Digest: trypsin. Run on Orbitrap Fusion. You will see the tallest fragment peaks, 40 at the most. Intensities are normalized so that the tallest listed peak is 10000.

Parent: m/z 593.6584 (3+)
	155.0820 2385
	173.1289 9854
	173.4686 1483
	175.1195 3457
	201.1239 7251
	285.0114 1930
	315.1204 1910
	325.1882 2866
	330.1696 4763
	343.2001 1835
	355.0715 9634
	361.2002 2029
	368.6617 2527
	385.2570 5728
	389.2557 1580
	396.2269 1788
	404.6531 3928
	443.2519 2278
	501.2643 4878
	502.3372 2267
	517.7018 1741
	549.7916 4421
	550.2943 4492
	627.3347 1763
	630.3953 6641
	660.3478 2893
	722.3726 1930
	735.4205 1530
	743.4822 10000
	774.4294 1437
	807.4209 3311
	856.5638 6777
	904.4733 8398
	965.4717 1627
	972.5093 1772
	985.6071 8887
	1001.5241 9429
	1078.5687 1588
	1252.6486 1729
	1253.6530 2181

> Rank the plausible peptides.
AAISLAPGPPPFGLEWR
P(correct): 99%

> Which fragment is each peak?
175.12: y(1)
325.19: b(4)-H2O
343.20: b(4)
361.20: y(2)
501.26: y(8)(2+)
549.79: y(9)(2+)
550.29: y(9)(2+) iso1
660.35: y(5)
807.42: y(6)
904.47: y(7)
1001.52: y(8)
1252.65: y(11)
1253.65: y(11) iso1

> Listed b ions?
b4.

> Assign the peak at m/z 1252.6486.
The ion y(11) gives the peak at m/z 1252.6486; it corresponds to the last 11 residues (PGPPPFGLEWR), charge 1+.